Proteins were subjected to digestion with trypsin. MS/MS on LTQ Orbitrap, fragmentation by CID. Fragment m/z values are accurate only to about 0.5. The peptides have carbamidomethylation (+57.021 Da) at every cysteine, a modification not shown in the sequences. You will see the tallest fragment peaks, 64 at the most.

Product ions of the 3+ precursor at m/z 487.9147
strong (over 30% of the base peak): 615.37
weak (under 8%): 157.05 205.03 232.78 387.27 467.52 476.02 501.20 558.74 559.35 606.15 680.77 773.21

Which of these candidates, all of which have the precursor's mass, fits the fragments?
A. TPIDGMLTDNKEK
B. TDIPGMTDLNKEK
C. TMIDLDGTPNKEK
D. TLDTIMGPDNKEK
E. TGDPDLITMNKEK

(C)
How many b and y ions match? 2 for A, 2 for B, 7 for C, 1 for D and 1 for E.

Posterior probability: 99%
Peaks accounted for: [(205.03, "a2"), (232.78, "b2"), (387.27, "y7²⁺"), (558.74, "y10²⁺"), (606.15, "y11-H2O²⁺"), (615.37, "y11²⁺ or y5"), (680.77, "y12²⁺"), (773.21, "y7")]